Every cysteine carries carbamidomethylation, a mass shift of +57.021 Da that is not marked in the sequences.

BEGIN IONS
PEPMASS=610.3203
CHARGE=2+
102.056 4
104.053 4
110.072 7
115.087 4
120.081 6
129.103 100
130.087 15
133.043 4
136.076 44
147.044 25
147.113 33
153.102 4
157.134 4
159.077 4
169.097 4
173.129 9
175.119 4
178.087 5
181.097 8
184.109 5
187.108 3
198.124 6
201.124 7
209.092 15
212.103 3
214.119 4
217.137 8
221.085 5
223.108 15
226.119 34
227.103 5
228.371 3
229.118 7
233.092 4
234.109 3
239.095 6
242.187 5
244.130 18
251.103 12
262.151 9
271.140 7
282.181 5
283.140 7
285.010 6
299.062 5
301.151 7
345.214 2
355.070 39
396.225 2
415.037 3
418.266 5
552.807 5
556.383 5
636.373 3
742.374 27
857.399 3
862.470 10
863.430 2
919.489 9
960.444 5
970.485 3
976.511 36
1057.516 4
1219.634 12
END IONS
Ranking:
1. DKGGPEFASALK, probability 0.99
PTMs: none; Formula: C54H86N14O18; Precursor error: +1.3 ppm; Intensity explained: 47%; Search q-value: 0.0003; From protein: Protein AATF (Aatf, Q9JKX4); Residues: 232-243; Species: Mus musculus; Measured neutral mass: 1218.626 Da; Order not fixed by the main ion series: P5-E6, F7-A8, S9-A10
Annotation:
m/z 129.103: y1-18
m/z 976.511: y10
m/z 226.119: b2-18
m/z 147.113: y1
m/z 244.130: b2
m/z 130.087: y1-17
m/z 1219.634: precursor
m/z 862.470: y8
m/z 919.489: y9
m/z 301.151: b3
m/z 283.140: b3-18
m/z 120.081: imm(F)
m/z 418.266: y4
m/z 552.807: y11^2
m/z 227.103: b2-17
m/z 242.187: y2-18
m/z 960.444: b10
m/z 102.056: imm(E)
m/z 636.373: y6
m/z 212.103: internal GGP

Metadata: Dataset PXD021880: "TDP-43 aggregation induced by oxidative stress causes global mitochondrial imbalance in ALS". Sampled organism(s): Mus musculus. The proteins were cleaved with trypsin. Instrument = Q Exactive HF. The software merged each recognised isotope cluster into one peak at charge 1.